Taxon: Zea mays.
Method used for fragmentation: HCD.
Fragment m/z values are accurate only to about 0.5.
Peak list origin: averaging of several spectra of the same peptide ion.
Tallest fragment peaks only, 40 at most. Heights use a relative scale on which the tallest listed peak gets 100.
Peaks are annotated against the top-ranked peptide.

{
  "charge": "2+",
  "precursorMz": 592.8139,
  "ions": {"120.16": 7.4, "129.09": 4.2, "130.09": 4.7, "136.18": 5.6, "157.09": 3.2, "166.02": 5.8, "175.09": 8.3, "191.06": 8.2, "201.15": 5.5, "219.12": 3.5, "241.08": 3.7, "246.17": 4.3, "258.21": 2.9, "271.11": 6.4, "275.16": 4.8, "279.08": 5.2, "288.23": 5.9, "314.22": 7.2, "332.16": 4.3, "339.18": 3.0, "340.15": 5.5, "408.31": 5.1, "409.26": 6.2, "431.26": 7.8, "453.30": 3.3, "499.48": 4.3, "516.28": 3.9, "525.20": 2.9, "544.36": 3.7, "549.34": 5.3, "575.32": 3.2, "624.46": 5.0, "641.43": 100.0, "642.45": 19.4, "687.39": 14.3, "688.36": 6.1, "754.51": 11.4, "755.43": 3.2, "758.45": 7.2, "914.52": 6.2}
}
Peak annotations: 129.09 [a2] | 175.09 [y1] | 246.17 [y2] | 271.11 [b3] | 516.28 [a5] | 641.43 [y6] | 642.45 [y6 isotope] | 754.51 [y7] | 755.43 [y7 isotope] | 914.52 [y8]
Interpretation: VGNC[Carbamidomethyl]IPLANAR (firm, 99%)
Mods: carbamidomethylation on C4
Formula: C49H85N17O15S
Explained intensity: 51%
Bond coverage: 5 of 10
Order not shown by the fragments: V1-N3, P6-N9